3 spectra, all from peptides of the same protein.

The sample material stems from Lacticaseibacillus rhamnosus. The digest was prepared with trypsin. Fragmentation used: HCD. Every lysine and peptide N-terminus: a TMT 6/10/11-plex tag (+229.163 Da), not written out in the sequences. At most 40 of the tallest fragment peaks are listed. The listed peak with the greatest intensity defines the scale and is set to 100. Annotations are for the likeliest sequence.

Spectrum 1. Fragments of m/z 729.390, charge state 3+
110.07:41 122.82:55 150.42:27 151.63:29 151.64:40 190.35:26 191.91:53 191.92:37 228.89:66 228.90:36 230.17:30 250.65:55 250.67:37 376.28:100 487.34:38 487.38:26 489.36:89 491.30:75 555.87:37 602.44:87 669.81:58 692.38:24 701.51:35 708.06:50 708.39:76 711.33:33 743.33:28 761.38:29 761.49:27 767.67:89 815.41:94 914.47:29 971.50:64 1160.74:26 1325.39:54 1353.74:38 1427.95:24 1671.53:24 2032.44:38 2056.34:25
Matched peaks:
y1: 376.28
y2: 489.36
y3: 602.44
y4: 701.51
b5: 815.41
b6: 914.47
b7: 971.50
b10^2+: 669.81
b11^2+: 743.33
y10-H2O: 1353.74
parent-CH4SO^3+: 708.06
Imm-H: 110.07
cleaved tag: 230.17
parent-CH4SO^3+ 13C: 708.39
Potential peptides:
1) DLQNDVGHDDM(+15.99)VLLK 99%

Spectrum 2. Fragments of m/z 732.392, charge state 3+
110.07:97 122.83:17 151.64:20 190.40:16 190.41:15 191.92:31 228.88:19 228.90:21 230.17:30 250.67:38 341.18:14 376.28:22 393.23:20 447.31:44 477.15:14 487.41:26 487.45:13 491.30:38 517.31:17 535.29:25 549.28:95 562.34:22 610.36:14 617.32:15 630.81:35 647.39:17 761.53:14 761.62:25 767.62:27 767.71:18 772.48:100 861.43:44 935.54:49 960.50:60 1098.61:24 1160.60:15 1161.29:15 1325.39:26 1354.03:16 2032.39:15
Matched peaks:
y1: 376.28
y2: 447.31
y3: 562.34
y5: 772.48
y6: 935.54
y7: 1098.61
b1: 393.23
b5: 861.43
b6: 960.50
b7^2+: 549.28
b8^2+: 630.81
Imm-H: 110.07
cleaved tag: 230.17
Potential peptides:
1) YPQDQVHYYPLDAK 99%

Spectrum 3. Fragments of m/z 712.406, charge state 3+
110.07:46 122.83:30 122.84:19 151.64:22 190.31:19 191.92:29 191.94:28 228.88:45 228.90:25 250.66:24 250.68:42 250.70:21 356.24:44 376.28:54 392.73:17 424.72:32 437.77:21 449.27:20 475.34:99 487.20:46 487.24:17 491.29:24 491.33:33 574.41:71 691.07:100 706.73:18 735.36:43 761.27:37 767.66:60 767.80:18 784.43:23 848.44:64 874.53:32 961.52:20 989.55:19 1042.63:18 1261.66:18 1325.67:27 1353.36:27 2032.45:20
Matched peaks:
y1: 376.28
y2: 475.34
y3: 574.41
y4^2+: 356.24
y5: 874.53
y5^2+: 437.77
b5: 735.36
b6: 848.44
b7: 961.52
b10: 1261.66
parent-CH4SO^3+: 691.07
parent-NH3^3+: 706.73
Imm-H: 110.07
Potential peptides:
1) DM(+15.99)TAAILATQYHVVK 99%

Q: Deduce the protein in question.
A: UDP-N-acetylmuramoyl-tripeptide--D-alanyl-D-alanine ligase (murF, A0A6N2ZIP2).

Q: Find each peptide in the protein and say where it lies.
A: DMTAAILATQYHVVK (122-136), YPQDQVHYYPLDAK (410-423), DLQNDVGHDDMVLLK (429-443).

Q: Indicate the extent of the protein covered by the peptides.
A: Coverage 10% (44/463 residues).